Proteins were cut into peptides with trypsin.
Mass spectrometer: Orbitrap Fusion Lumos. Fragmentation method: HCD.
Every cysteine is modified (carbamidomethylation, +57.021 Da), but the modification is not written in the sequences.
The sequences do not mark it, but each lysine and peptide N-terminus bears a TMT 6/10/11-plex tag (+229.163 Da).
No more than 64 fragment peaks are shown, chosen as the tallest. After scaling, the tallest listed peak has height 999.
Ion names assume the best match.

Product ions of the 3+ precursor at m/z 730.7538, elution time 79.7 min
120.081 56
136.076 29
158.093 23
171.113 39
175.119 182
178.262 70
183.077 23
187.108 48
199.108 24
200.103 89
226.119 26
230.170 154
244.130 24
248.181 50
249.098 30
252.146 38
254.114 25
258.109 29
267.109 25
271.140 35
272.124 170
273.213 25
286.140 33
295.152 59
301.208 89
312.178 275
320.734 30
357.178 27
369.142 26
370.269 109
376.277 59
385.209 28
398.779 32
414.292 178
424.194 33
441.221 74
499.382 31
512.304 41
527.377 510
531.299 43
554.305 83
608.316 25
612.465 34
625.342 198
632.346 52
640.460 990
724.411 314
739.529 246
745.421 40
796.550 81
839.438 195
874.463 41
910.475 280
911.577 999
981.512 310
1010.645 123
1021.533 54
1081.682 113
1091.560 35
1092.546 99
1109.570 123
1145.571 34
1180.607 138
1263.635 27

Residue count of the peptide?
19 residues long.

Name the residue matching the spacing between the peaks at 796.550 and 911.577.
That is a gap of 115.027, so it matches aspartate (D) (residue mass 115.027).

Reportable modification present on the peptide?
No, none to report.

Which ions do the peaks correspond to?
m/z 175.119: y_1 +R
m/z 312.178: y_2 +H
m/z 441.221: y_3 +E
m/z 554.305: y_4 +I
m/z 625.342: y_5 +A
m/z 724.411: y_6 +V
m/z 839.438: y_7 +D
m/z 910.475: y_8 +A
m/z 981.512: y_9 +A
m/z 1109.570: y_10 +Q
m/z 1180.607: y_11 +A
m/z 301.208: b_1 +A
m/z 414.292: b_2 +L
m/z 527.377: b_3 +L
m/z 640.460: b_4 +L
m/z 739.529: b_5 +V
m/z 796.550: b_6 +G
m/z 911.577: b_7 +D
m/z 1010.645: b_8 +V
m/z 1081.682: b_9 +A
m/z 158.093: y_1-NH3
m/z 295.152: y_2-NH3
m/z 424.194: y_3-NH3
m/z 608.316: y_5-NH3
m/z 1091.560: y_10-H2O
m/z 1092.546: y_10-NH3
m/z 273.213: a_1
m/z 499.382: a_3
m/z 612.465: a_4
m/z 171.113: int. VA
m/z 200.103: int. AQ
m/z 249.098: int. EH-H2O
m/z 258.109: int. AAD
m/z 267.109: int. EH
m/z 271.140: int. AQA
m/z 272.124: int. VGD
m/z 286.140: int. DVA
m/z 357.178: int. AADV
m/z 385.209: int. LVGD
m/z 230.170: intact tag

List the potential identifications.
ALLLVGDVAQAADVAIEHR
Posterior probability: 99%